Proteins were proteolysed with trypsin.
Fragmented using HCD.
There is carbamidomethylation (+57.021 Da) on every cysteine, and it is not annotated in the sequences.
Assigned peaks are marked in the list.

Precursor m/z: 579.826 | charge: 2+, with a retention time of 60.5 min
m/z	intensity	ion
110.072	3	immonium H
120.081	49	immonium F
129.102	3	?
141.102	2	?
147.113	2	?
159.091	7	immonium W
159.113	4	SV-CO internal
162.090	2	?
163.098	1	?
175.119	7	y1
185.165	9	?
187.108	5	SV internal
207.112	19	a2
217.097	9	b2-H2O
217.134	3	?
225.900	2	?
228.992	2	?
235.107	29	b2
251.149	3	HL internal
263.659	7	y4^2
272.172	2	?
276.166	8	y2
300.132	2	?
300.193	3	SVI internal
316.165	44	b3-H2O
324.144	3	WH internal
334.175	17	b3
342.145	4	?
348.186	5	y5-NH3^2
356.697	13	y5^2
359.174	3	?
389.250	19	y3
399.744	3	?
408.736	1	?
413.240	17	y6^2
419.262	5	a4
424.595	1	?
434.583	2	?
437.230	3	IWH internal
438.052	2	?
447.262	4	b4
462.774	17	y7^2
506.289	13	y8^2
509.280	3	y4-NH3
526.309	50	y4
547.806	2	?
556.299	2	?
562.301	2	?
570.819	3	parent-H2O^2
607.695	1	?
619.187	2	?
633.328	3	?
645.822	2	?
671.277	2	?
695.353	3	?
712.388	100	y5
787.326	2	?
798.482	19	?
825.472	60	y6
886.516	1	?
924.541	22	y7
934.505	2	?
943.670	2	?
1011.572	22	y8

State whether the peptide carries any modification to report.
No modifications to list.

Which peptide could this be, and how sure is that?
FSVIWHLTR
Chance of being right: 99%
Could also be: none found

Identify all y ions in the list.
y1, y2, y3, y4, y5, y6, y7 and y8.

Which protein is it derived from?
Protein DOP1B (DOP1B, Q9Y3R5), residues 935 to 943.